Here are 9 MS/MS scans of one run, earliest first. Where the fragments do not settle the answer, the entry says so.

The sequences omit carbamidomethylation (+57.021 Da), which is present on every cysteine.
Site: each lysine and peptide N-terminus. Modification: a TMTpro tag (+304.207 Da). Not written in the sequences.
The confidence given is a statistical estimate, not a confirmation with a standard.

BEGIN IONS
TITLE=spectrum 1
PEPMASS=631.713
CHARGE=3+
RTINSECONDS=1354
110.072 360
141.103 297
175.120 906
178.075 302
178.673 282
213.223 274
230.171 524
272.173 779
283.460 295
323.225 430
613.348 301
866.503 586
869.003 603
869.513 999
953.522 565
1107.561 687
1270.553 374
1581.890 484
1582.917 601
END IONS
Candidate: unknown

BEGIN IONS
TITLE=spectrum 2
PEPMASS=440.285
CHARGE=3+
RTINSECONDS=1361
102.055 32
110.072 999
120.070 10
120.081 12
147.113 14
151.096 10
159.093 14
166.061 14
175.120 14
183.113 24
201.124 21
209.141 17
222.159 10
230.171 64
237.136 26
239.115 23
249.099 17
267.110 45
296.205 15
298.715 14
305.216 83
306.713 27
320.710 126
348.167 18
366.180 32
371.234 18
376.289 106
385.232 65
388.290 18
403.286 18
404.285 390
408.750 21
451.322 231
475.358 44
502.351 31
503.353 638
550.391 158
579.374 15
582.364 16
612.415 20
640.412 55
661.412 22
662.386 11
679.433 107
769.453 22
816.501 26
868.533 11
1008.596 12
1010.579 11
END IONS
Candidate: unassigned

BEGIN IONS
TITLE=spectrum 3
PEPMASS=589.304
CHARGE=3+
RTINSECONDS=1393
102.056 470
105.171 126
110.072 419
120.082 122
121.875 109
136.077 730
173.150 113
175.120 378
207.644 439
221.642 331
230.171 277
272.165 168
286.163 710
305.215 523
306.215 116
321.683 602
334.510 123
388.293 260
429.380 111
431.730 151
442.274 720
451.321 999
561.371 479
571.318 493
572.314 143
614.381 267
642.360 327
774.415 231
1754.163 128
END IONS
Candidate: unidentified

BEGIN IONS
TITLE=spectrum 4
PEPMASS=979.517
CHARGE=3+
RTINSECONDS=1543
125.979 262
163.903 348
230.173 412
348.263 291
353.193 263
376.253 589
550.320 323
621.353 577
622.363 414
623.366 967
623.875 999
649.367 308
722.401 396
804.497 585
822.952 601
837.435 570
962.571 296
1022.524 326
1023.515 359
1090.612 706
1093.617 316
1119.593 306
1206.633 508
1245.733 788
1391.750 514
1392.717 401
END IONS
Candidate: not identified

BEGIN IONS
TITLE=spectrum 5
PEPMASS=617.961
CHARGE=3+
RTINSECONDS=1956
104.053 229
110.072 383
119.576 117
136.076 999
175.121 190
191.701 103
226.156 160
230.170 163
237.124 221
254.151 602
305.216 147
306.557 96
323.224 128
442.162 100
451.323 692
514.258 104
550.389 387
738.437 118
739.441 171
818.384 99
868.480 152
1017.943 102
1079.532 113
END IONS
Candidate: no confident match

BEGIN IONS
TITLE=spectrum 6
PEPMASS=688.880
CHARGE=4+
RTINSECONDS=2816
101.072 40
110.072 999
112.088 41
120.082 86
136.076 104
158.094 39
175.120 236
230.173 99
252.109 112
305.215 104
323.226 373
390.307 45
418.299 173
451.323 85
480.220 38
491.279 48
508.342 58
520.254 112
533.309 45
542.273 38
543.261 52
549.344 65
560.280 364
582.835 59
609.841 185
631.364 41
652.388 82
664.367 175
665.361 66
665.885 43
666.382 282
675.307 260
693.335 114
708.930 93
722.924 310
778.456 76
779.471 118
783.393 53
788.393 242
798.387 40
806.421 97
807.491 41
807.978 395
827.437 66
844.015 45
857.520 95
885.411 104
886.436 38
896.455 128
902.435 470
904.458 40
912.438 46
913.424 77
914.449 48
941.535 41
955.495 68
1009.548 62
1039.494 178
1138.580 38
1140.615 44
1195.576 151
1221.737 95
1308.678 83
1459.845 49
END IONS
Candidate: unassigned

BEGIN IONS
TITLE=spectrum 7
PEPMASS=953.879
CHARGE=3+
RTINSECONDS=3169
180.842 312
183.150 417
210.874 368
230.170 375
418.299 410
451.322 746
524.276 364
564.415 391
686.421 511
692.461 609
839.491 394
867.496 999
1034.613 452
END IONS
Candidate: LAQSYPAGPPTLDPINDLQLK - 0.90
Fragment assignments:
418.299	b1
451.322	y1
524.276	internal PPTLD
564.415	y2
686.421	b4-H2O
692.461	y3
867.496	b5
1034.613	y6

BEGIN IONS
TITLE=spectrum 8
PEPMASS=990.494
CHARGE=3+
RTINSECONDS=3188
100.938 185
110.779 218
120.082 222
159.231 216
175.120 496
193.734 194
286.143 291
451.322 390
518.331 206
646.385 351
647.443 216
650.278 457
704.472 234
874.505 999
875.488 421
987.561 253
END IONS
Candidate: NVAGLDLLSSVDASTSDEIQPSCMR - 0.90
Organism: Mus musculus
Fragment assignments:
175.120	y1
286.143	internal GLD
518.331	b2
646.385	b4
650.278	y5
874.505	b6
987.561	b7

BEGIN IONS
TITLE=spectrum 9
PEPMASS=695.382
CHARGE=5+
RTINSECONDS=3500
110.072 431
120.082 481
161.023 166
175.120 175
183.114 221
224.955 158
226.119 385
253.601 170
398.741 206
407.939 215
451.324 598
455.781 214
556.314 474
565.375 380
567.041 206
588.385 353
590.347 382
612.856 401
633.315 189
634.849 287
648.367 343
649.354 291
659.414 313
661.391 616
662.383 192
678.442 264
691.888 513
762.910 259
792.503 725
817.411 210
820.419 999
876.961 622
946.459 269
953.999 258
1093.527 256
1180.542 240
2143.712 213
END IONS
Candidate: not identified

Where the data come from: The biological source of the sample is Mus musculus. The sample: material: medial prefrontal cortex. Protease: trypsin. Data were collected on Orbitrap Fusion Lumos.